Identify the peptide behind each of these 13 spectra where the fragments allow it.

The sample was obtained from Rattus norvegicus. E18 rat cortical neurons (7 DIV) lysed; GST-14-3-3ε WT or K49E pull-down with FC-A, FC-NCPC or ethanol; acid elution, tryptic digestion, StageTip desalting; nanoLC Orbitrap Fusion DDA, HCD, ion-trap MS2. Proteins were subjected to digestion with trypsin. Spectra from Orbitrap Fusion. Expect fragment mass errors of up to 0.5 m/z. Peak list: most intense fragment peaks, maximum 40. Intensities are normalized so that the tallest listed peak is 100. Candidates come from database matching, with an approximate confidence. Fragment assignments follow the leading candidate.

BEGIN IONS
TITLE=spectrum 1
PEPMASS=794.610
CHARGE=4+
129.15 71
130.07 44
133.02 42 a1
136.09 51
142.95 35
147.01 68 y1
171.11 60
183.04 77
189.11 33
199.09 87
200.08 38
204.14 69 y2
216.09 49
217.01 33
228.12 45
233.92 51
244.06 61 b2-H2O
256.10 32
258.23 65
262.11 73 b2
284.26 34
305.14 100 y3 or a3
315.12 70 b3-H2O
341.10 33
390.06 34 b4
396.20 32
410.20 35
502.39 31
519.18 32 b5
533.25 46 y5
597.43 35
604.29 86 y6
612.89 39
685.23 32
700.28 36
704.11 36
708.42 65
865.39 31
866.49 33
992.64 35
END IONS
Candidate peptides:
- C[Carbamidomethyl]TAGEILSHPWVSDDASQENNMQAEVTGK via the M+1 peak: 0.85
- none of these: 0.15

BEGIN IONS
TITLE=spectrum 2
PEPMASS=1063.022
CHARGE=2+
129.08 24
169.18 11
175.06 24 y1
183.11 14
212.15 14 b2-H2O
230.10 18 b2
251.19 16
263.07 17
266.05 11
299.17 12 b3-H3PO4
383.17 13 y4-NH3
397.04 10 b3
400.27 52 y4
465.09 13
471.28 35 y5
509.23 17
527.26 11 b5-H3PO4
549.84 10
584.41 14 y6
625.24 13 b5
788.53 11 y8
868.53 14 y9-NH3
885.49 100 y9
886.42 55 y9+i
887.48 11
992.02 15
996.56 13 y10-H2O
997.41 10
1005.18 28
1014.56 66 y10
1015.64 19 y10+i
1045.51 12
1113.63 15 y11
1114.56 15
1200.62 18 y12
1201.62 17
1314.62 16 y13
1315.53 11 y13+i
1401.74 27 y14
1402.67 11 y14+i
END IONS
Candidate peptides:
- KTS[Phospho]LDVSNSVEPGFLAPGAR: 0.90
- KT[Phospho]SLDVSNSVEPGFLAPGAR: 0.10

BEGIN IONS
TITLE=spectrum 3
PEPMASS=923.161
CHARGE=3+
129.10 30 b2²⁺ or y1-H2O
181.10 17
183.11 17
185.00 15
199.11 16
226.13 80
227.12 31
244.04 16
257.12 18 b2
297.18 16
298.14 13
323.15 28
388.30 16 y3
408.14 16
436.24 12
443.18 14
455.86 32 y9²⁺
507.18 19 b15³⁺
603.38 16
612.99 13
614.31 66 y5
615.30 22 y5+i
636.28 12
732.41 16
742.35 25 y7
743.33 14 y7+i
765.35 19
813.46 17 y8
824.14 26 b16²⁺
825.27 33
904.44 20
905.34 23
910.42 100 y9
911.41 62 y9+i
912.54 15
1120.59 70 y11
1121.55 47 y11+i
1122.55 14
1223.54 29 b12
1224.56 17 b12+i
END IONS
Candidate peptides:
- KKPGPAPSEETTPTPQPLPAGAPELQK via the M+1 peak: 0.90

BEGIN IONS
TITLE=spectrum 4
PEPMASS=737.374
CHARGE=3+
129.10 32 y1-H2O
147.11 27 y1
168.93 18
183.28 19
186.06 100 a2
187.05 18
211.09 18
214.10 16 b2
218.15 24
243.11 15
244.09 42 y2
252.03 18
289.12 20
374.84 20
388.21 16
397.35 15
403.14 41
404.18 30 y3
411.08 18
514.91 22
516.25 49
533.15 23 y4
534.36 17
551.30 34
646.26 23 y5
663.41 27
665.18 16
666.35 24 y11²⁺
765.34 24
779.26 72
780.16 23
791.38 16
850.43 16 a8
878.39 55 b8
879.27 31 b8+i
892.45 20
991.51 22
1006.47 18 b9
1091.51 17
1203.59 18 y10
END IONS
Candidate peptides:
- NVQALTHNQVVDMLIEC[Carbamidomethyl]PK via the M+1 peak: 0.85
- none of these: 0.15

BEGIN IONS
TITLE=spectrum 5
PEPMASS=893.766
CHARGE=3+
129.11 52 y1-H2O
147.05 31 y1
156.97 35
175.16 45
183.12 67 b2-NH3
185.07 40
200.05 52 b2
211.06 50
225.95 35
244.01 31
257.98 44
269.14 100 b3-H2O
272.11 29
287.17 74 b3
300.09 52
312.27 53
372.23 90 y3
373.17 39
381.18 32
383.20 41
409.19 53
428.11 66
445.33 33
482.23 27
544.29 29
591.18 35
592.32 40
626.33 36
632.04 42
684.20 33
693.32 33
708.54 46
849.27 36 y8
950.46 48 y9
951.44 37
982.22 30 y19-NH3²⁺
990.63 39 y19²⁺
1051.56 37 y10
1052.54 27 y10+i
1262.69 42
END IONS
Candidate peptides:
- AQSLPSDQPTGTFSPLTTSDTSSPQK via the M+1 peak: 0.90

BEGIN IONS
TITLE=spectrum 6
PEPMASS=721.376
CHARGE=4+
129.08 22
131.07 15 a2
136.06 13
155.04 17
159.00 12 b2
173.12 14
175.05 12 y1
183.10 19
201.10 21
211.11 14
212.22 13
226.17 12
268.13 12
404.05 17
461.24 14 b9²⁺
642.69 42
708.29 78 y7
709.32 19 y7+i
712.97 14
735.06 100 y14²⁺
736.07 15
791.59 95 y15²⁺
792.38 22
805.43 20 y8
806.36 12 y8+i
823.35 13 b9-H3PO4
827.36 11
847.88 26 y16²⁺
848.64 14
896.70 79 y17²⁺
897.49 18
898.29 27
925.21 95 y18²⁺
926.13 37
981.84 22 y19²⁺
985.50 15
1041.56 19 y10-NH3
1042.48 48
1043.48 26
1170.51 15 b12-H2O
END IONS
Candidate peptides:
- SAKS[Phospho]PGQGQLGPLLGQPQPRPPPQGGPR: 0.80
- none of these: 0.20

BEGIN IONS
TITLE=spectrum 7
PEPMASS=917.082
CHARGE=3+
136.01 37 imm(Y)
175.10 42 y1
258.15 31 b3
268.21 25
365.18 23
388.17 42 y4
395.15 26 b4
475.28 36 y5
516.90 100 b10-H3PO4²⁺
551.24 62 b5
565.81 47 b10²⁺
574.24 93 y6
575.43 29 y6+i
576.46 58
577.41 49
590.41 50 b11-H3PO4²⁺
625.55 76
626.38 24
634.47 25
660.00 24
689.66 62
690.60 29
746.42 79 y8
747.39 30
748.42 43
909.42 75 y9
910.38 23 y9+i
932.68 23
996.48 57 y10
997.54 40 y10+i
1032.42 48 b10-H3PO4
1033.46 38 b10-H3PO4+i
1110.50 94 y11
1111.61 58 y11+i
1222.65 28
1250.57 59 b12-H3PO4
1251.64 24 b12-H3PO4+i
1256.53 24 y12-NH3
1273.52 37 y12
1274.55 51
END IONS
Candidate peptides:
- SGLHRPVS[Phospho]TDFAQYNSYGDVSGGVR: 0.65
- SGLHRPVST[Phospho]DFAQYNSYGDVSGGVR: 0.30

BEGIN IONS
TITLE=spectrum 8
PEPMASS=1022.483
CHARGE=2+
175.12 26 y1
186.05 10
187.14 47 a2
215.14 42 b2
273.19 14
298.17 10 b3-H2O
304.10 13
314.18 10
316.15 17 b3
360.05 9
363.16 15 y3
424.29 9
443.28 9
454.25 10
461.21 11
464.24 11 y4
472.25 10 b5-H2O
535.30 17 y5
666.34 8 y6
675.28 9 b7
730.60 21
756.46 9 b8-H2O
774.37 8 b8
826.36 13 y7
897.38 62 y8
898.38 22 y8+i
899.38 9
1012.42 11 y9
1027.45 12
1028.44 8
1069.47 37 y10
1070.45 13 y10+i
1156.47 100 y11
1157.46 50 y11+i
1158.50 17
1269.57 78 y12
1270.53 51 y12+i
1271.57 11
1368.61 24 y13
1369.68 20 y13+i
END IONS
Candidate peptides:
- TLTSSGQVISGDAC[Carbamidomethyl]MATSTR via the M+1 peak: 0.99

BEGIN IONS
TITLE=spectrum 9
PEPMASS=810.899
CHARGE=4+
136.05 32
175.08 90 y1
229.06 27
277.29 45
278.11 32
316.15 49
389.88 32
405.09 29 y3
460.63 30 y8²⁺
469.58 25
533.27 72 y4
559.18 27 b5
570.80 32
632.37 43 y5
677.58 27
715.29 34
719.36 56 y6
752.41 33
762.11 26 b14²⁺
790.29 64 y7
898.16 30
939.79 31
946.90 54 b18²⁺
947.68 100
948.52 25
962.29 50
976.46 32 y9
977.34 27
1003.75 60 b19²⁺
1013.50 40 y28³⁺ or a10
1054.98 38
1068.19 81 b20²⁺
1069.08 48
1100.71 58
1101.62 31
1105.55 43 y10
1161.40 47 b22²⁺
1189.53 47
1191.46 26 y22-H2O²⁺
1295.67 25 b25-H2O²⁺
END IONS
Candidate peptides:
- SDSLRPALNSPVERPGTDLEEGEASVQTER via the M+1 peak: 0.85
- none of these: 0.15

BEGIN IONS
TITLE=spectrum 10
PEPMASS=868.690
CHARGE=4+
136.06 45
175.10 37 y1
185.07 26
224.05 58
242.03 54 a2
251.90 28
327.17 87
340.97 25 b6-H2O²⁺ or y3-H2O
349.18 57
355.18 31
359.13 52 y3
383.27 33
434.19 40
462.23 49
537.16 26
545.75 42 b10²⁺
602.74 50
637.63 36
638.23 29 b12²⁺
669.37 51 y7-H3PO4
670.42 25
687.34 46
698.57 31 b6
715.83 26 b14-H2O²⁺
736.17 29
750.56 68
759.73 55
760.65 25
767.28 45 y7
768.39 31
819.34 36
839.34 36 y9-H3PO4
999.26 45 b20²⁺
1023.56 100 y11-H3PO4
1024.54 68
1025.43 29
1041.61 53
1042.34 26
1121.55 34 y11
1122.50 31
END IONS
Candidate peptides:
- RLNNLSPASHLASSSPPPGLPSGLPSGLPSGS[Phospho]PSR: 0.75
- RLNNLSPASHLASSSPPPGLPSGLPSGLPS[Phospho]GSPSR: 0.10
- none of these: 0.15

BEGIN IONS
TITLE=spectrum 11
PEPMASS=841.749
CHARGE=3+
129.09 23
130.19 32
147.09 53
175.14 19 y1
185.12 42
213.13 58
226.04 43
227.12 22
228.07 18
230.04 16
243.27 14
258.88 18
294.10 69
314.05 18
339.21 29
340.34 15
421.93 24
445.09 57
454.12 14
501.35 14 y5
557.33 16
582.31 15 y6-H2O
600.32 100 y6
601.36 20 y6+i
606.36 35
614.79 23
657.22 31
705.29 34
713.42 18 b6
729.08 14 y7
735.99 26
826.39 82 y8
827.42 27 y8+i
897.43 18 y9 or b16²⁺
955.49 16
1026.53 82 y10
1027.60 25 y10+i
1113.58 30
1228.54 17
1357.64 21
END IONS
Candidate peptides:
- VQVKEEPVEEAEEEAPEVSAAPR via the M+1 peak: 0.90

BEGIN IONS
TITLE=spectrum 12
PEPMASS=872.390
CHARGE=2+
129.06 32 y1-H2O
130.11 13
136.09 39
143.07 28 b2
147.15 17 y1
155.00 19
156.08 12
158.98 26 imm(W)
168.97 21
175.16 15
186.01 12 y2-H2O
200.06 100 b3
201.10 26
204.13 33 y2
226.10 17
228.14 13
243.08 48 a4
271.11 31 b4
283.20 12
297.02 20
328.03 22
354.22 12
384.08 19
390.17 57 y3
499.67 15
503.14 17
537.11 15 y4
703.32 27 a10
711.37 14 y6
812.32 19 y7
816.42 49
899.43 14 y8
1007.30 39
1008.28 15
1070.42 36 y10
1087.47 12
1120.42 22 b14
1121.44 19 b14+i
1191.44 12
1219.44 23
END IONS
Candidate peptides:
- AAGAAGSGMGNSTSSFWGK: 0.99

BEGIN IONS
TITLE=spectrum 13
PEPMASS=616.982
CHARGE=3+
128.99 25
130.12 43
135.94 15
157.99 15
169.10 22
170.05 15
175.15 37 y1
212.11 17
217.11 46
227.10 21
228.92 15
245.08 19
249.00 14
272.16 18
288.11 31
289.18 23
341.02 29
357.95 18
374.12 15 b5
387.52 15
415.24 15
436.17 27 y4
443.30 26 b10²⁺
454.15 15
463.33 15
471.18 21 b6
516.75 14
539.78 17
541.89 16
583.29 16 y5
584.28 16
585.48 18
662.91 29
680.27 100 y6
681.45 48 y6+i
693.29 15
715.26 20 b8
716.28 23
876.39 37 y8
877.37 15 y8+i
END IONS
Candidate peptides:
- MGGAGPPFLGSPVPFGGFR via the M+1 peak: 0.90